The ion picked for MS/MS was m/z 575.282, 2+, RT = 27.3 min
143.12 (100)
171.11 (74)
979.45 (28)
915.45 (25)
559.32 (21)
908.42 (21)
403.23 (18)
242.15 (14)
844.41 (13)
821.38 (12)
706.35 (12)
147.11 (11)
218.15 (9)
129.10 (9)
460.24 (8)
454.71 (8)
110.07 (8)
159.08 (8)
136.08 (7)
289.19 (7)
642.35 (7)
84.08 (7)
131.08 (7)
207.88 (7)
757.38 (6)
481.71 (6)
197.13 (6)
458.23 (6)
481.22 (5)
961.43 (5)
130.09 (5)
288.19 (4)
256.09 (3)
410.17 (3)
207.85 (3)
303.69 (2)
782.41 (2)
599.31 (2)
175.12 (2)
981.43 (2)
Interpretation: AVASDM[Oxidation]GVNAAK - high
Modifications: oxidation on M6 | Elemental formula: C46H80N14O18S | Bonds covered: 9 of 11 | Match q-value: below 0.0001 | Protein: Phosphomethylpyrimidine kinase (RAM_44000, A0A9R0P6R9) | Position in protein: 66-77 | Precursor neutral mass: 1148.549 Da
Ion assignments:
imm K-NH3: 84.08
y1-H2O: 129.10
y1-NH3: 130.09
int. AS-CO: 131.08
a2: 143.12
y1: 147.11
int. AS: 159.08
b2: 171.11
y2: 218.15
b3: 242.15
y3: 289.19
y4: 403.23
y9^2: 454.71
y10-H2O^2: 481.22
y10-NH3^2: 481.71
y6: 559.32
y7-CH4SO: 642.35
y7: 706.35
y8-CH4SO: 757.38
y8: 821.38
y9-CH4SO: 844.41
y9: 908.42
y10-CH4SO: 915.45
y10-H2O: 961.43
y10: 979.45

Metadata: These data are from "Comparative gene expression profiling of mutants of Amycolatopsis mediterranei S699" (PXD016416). Sample origin: Amycolatopsis mediterranei S699. Conditions of this sample: material: cells. For digestion, trypsin was used. The mass spectrometer was Q Exactive.